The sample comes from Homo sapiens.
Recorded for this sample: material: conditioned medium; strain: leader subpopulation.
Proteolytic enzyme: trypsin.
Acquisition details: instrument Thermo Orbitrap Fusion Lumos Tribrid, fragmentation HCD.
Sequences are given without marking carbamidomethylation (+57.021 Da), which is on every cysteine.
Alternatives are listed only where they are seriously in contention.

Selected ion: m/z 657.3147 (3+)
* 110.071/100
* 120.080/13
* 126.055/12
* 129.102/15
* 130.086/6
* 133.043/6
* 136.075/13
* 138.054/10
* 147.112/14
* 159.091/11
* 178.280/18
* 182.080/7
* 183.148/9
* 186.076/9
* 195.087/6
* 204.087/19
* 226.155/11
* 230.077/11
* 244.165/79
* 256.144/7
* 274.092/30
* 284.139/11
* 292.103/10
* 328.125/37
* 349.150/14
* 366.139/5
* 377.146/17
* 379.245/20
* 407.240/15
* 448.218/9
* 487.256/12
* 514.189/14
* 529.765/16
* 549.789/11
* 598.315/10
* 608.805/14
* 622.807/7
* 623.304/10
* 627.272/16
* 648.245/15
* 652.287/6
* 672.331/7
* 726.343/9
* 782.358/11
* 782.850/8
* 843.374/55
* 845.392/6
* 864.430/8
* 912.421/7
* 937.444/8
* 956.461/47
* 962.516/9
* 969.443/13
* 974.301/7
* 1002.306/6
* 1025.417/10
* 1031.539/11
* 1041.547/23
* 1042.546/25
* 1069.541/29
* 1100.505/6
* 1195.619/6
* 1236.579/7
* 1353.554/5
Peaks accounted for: 110.07 immonium H, 133.04 immonium C(cam), 159.09 immonium W, 328.13 y_3, 379.25 a_4, 407.24 b_4, 514.19 y_5, 529.77 b_10++, 622.81 b_11++, 623.30 b_11++ iso1, 627.27 y_6, 652.29 PLSCHG internal, 672.33 b_12++, 726.34 y_7, 782.36 y_14++, 864.43 b_8, 912.42 y_8, 969.44 y_9, 1353.55 y_12
Match: LGVHPLSCHGWVLGEHGD [very strong, 99%]
Molecular formula: C87H128N26O25S
Calculated monoisotopic mass: 1968.9265 Da
Bonds covered: 9 of 17
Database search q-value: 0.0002
Specificity: one end was not made by the enzyme